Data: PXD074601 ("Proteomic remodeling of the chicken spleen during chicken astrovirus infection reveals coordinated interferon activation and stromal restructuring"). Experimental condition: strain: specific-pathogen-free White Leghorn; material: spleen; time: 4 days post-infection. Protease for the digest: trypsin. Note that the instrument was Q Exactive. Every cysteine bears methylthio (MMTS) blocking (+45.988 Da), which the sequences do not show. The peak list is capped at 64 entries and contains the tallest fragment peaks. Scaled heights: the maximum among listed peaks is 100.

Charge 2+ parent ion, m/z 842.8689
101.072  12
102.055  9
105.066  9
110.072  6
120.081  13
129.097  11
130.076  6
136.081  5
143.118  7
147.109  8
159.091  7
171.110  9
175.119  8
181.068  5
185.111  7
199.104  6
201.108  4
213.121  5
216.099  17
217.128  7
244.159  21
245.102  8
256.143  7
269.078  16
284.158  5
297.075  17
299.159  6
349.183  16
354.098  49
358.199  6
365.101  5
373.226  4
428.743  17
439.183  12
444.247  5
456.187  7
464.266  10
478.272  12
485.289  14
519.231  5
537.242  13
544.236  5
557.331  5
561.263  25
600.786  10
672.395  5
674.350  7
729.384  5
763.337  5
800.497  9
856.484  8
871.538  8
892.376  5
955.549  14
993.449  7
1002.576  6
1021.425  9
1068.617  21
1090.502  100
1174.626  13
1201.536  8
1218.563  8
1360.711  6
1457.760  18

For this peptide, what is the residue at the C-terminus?
Arginine [R].

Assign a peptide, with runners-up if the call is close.
CFGLQPGCLLPDSSR
ID confidence: 0.99

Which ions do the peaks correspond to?
m/z 175.119: y1
m/z 349.183: y3
m/z 561.263: y5
m/z 674.350: y6
m/z 993.449: y9
m/z 1090.502: y10
m/z 1218.563: y11
m/z 297.075: b2
m/z 354.098: b3
m/z 544.236: y5-NH3
m/z 537.242: y10-NH3^2
m/z 1201.536: y11-NH3
m/z 600.786: y11-H2O^2
m/z 269.078: a2
m/z 101.072: imm(Q)
m/z 120.081: imm(F)

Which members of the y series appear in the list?
y1, y3, y5, y6, y9, y10 and y11.

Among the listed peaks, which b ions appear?
b2 and b3.

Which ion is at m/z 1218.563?
m/z 1218.563 = y11; the last 11 residues (QPGCLLPDSSR), charge 1+.